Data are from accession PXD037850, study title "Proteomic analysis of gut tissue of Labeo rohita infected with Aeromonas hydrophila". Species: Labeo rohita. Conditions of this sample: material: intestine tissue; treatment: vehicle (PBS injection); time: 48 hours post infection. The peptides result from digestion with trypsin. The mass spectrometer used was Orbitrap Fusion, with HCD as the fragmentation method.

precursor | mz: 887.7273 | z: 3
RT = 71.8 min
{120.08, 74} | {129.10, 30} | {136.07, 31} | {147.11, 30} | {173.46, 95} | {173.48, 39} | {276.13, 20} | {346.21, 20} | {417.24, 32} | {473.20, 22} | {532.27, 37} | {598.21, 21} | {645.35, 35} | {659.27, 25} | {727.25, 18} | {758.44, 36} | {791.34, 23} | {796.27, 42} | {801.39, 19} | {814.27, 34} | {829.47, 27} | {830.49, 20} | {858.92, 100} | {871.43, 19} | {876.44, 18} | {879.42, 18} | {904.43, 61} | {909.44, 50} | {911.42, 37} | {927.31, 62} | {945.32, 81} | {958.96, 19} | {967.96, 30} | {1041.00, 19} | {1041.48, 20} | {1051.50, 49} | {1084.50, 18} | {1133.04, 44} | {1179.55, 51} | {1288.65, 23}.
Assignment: SHEDEESMPPYDADTQALIDAAQK
Chance of being right: 90%
Molecular formula: C111H169N29O45S
Theoretical neutral mass: 2660.1548 Da
Precursor mass error: +2.0 ppm
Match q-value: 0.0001
From protein: Glucosidase 2 subunit beta (H4Q32_009829, A0ABQ8MT88)
Organism: Labeo rohita
Neutral mass: 2660.160 Da
Stretches of unproven order: S1-E5, P9-Q16, A22-Q23
Labelled peaks:
| m/z | ion |
|---|---|
| 129.10 | y1-H2O |
| 136.07 | immonium Y |
| 147.11 | y1 |
| 346.21 | y3 |
| 417.24 | y4 |
| 473.20 | PPYD internal |
| 532.27 | y5 |
| 598.21 | b5 |
| 645.35 | y6 |
| 659.27 | PPYDAD internal |
| 727.25 | b6 |
| 758.44 | y7 |
| 796.27 | b7-H2O |
| 801.39 | y15-H2O^2+ |
| 814.27 | b7 |
| 829.47 | y8 |
| 858.92 | y16^2+ |
| 927.31 | b8-H2O |
| 945.32 | b8 |
| 958.96 | y18-H2O^2+ |
| 967.96 | y18^2+ |